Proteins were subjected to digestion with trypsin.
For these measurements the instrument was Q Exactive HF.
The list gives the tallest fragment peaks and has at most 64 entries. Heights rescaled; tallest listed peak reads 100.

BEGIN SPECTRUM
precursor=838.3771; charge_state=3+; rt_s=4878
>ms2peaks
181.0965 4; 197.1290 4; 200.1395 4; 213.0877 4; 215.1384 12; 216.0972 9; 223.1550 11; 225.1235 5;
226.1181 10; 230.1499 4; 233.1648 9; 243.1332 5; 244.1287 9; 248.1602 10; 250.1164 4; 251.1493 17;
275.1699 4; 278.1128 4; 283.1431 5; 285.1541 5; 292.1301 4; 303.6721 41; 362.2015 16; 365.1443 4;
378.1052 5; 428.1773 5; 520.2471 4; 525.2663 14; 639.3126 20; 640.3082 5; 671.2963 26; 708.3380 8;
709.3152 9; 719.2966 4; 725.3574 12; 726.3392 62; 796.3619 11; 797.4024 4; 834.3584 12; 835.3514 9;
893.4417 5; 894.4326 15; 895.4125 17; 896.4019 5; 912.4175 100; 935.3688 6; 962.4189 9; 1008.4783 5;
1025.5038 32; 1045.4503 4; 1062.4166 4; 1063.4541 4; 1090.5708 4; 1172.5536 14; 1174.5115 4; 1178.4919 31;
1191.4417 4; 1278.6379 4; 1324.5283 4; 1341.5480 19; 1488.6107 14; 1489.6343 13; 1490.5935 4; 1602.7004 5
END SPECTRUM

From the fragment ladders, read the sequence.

From precursor m/z 838.3771 and charge 3+, the neutral mass comes to 2512.109 Da.

For the y series, read from the C-terminus and start from water plus a proton (19.018):
y2 248.1602: +229.1424 = a mass that would fit K + T
y3 362.2015: +114.0413 = N
y4 525.2663: +163.0648 = Y
y5 639.3126: +114.0463 = N
y6 726.3392: +87.0266 = S
y7 912.4175: +186.0783 = W
y8 1025.5038: +113.0863 = L/I
The last y ion falls 1487.61 short of MH+, which corresponds to a gap that this step does not resolve

b ions: N-terminus first, starting mass one proton (1.007):
b2 244.1287: +243.1214 = a mass that would fit D + K, or R + S
b 671.2963: +427.1676 = a gap that this step does not resolve
b 834.3584: +163.0621 = Y
b 962.4189: +128.0605 = Q
b 1063.4541: +101.0352 = T
b 1178.4919: +115.0378 = D
b 1341.5480: +163.0561 = Y
b 1488.6107: +147.0627 = F

Result: [gap 243.1214][gap 427.1676]YQTDYFLWSNYN[gap 229.1424], incomplete where a mass is shown. L = Leu or Ile.

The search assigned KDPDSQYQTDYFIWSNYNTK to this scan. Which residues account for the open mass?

243.1214: KD, 243.122 by calculation
427.1676: PDSQ, 427.170 by calculation
229.1424: TK, 229.143 by calculation
The whole peptide comes to 2512.118 Da, against 2512.109 measured.

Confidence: very high, 99%
Assignments: 213.0877 int DP, 216.0972 int SQ, 226.1181 b(2)-H2O, 230.1499 y(2)-H2O, 244.1287 b(2), 248.1602 y(2), 250.1164 int NY-CO, 278.1128 int NY, 292.1301 int QY, 362.2015 y(3), 365.1443 int SNY, 428.1773 int PDSQ, 525.2663 y(4), 639.3126 y(5), 671.2963 b(6), 708.3380 y(6)-H2O, 709.3152 y(6)-NH3, 719.2966 int PDSQYQ, 726.3392 y(6), 834.3584 b(7), 912.4175 y(7), 962.4189 b(8), 1008.4783 y(8)-NH3, 1025.5038 y(8), 1045.4503 b(9)-H2O, 1063.4541 b(9), 1178.4919 b(10), 1324.5283 b(11)-NH3, 1341.5480 b(11), 1488.6107 b(12)